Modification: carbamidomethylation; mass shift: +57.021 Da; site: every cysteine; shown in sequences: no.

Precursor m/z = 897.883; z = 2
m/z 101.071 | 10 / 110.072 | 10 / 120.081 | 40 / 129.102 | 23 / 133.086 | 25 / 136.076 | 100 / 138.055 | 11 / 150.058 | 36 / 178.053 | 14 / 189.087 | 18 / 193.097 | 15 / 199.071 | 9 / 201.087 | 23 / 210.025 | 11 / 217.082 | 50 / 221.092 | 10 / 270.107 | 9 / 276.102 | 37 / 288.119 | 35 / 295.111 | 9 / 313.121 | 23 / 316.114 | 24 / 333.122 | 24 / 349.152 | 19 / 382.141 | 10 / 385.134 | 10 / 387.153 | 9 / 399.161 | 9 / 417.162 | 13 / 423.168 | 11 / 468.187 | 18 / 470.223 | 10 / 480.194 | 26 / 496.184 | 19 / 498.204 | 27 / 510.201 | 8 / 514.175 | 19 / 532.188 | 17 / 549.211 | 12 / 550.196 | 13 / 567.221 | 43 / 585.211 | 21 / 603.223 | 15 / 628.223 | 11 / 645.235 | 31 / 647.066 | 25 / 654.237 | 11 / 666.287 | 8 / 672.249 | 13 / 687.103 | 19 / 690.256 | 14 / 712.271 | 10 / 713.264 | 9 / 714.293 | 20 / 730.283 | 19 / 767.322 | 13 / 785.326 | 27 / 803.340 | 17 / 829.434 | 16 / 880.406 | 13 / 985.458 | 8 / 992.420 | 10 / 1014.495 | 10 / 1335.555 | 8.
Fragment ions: Imm-Y at 136.076; b2 at 217.082; Imm-F at 120.081; int M(+15.99)Q at 276.102; y1 at 150.058; b3 at 288.119; y5 at 645.235; b8-H2O at 785.326; y4 at 498.204; y4-H2O at 480.194; int AED at 316.114; int M(+15.99)QG at 333.122; int EA at 201.087; y2 at 313.121; b6-H2O at 585.211; int QGY at 349.152; b5-H2O at 514.175; int M(+15.99)QGY at 496.184; a2 at 189.087; b8 at 803.340; b5 at 532.188; int GY-CO at 193.097; b6 at 603.223; b7 at 690.256; b4 at 417.162; b7-H2O at 672.249; int FM(+15.99)Q at 423.168; y8 at 992.420; int SFM(+15.99) at 382.141; Imm-Q at 101.071; int GY at 221.092; int AEDA at 387.153; b2-H2O at 199.071; b3-H2O at 270.107; y2-H2O at 295.111; int SFM(+15.99)Q at 510.201
Candidate: SEAEDASLLSFM(+15.99)QGYM
ID confidence: 0.99
Modifications: oxidation on M12; Molecular formula: C76H115N17O29S2; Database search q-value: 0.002; From protein: Apolipoprotein C-III (APOC3, P02656); Residues: 21-36; Taxon: Homo sapiens

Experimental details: Material from Homo sapiens was analysed. Serum extracted with two acetonitrile-based methods (low molecular weight proteomics with trypsin digestion; endogenous peptidomics); untargeted LC-MS/MS on Q Exactive, label free, analysed with PEAKS. Sample conditions: material: serum. The peptides were analyzed without enzymatic digestion. Source instrument: Q Exactive.